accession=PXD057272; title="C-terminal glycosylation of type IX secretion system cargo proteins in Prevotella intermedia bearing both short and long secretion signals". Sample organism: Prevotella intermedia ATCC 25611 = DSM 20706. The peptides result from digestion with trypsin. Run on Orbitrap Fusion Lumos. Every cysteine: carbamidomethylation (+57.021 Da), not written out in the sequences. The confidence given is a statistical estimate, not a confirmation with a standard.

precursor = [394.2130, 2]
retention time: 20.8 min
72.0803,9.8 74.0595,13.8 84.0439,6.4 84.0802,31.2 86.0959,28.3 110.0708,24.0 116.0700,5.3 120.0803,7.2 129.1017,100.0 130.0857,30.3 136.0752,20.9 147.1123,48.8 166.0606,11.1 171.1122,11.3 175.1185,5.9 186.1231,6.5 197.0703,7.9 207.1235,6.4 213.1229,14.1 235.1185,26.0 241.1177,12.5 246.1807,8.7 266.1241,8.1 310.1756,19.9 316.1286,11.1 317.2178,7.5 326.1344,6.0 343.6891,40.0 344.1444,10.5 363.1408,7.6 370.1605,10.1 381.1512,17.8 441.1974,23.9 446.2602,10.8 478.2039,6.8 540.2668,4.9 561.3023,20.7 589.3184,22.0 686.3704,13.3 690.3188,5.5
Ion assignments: 147.1123 is y1, 246.1807 is y2, 317.2178 is y3, 446.2602 is y4, 589.3184 is y5, 686.3704 is y6, 343.6891 is y6^2, 129.1017 is y1-H2O, 130.0857 is y1-NH3, 74.0595 is a1, 171.1122 is a2, 326.1344 is int. E[Methyl]EA-H2O, 344.1444 is int. E[Methyl]EA, 370.1605 is int. PE[Methyl]E, 441.1974 is int. PE[Methyl]EA, 540.2668 is int. PE[Methyl]EAV, 72.0803 is immonium V, 84.0439 is immonium E-H2O, 84.0802 is immonium K-NH3
Likeliest peptide: TPE[Methyl]EAVK
ID confidence: very likely, 85%
Other possibilities: -
Calculated mass: 786.4123 Da
Explained intensity: 60%
Cleavages seen: 6 of 6
Protein's organism: Prevotella intermedia
Observed mass: 786.411 Da
Residues the ladder does not order: none